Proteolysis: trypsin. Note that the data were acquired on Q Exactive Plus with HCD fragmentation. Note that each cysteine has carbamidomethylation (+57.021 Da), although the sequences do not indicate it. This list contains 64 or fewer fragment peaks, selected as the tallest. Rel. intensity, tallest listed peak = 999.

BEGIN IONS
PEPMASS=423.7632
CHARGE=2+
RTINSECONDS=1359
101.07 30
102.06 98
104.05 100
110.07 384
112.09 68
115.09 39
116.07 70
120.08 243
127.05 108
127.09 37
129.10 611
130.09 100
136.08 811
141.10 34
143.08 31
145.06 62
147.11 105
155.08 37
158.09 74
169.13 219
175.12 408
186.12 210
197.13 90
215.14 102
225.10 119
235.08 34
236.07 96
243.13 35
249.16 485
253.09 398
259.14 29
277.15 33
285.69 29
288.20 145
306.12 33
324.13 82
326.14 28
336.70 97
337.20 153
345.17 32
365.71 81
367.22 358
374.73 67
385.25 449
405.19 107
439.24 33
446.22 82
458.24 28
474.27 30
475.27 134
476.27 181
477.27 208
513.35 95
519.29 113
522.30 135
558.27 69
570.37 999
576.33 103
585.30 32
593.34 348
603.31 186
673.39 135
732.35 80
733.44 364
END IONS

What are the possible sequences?
1. LYGKPIR 0.99

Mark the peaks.
y(5) = 570.37, Y immonium = 136.08, a(2) = 249.16, y(3) = 385.25, y(1) = 175.12, y(6) = 733.44, y(6)^2 = 367.22, GK internal = 186.12, y(2) = 288.20, y(4) = 513.35, y(1)-17 = 158.09, R-17 immonium = 112.09, b(2) = 277.15, b(2)-18 = 259.14, y(5)^2 = 285.69

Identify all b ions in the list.
b2.

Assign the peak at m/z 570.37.
Assignment for m/z 570.37: y(5), i.e. the last 5 residues (GKPIR), charge 1+.